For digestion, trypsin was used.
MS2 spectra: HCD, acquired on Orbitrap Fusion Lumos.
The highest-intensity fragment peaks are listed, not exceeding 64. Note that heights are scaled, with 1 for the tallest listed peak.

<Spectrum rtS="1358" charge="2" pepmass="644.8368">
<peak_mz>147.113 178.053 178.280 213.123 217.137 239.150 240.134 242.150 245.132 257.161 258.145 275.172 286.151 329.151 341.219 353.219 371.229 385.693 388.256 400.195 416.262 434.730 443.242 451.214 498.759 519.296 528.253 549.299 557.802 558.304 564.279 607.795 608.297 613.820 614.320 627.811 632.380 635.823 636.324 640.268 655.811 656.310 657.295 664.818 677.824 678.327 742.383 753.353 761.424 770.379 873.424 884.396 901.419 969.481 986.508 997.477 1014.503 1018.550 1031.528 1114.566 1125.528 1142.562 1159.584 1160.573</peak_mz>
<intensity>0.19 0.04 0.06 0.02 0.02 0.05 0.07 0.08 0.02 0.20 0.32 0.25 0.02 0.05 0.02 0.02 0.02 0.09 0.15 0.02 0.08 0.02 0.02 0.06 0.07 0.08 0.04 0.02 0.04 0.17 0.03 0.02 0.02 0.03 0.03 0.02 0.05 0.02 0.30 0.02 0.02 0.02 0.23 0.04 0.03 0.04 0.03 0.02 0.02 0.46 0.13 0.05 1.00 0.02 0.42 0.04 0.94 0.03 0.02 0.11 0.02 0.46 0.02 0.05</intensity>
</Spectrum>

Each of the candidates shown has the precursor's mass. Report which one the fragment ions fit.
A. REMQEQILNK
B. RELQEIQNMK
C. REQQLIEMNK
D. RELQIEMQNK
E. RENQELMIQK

Answer E: RENQELMIQK. Tally of matched b and y ions: 3 for A, 3 for B, 3 for C, 3 for D and 17 for E.

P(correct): 99%
Matched peaks:
147.11: y1
217.14: int LM-CO
242.15: int IQ
245.13: int LM
257.16: y2-H2O
258.15: y2-NH3
275.17: y2
286.15: b2
329.15: b5++
371.23: y3-NH3
385.69: b6++
388.26: y3
400.20: b3
451.21: b7++
519.30: y4
528.25: b4
632.38: y5
636.32: precursor-NH3++
640.27: b5-NH3
657.30: b5
742.38: a6
753.35: b6-NH3
761.42: y6
770.38: b6
873.42: a7
884.40: b7-NH3
901.42: b7
986.51: a8
997.48: b8-NH3
1014.50: b8
1114.57: y9-H2O
1125.53: b9-NH3
1142.56: b9